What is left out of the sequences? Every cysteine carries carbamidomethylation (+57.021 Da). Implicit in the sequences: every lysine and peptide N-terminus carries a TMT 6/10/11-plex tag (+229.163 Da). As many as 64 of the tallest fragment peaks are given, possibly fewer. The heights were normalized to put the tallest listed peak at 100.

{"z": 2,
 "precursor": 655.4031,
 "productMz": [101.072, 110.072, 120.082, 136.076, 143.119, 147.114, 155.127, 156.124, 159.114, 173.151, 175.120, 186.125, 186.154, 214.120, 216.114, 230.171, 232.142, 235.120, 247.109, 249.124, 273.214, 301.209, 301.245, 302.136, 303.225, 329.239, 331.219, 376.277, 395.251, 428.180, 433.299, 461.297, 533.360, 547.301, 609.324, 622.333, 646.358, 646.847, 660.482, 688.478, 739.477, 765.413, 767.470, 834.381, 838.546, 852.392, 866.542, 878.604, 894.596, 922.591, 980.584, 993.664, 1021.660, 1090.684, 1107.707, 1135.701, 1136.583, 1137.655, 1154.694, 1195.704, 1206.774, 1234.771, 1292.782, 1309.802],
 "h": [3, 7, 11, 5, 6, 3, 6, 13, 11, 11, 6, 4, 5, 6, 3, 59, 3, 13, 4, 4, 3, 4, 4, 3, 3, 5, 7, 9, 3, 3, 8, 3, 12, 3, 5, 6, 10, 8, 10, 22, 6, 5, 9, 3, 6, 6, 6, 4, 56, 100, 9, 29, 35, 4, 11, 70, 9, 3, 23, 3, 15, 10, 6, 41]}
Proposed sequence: TKPHVNVG (95%)
Molecular formula: C53[13C]8H102N14[15N]2O15
Calculated monoisotopic mass: 1308.7920 Da
Precursor mass error: -0.2 ppm
Matched intensity: 62%
Bonds covered: 6 of 7
Species: Cupriavidus necator
Measured neutral mass: 1308.792 Da
Cleavage: one end was not made by the enzyme
Identified fragments:
y(6) 622.333
b(1) 331.219
b(2) 688.478
b(4) 922.591
b(5) 1021.660
b(6) 1135.701
b(7) 1234.771
a(1) 303.225
a(2) 660.482
a(4) 894.596
a(5) 993.664
a(6) 1107.707
a(7) 1206.774
p 1309.802
int(PHVNV) 547.301
imm H 110.072
intact tag 230.171

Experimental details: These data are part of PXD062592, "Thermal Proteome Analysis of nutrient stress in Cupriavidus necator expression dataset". The sample was obtained from Cupriavidus necator H16. Enzyme: trypsin. Run on Q Exactive. These are deconvoluted peaks, so an ion of higher charge, the precursor included, can appear at its 1+ m/z.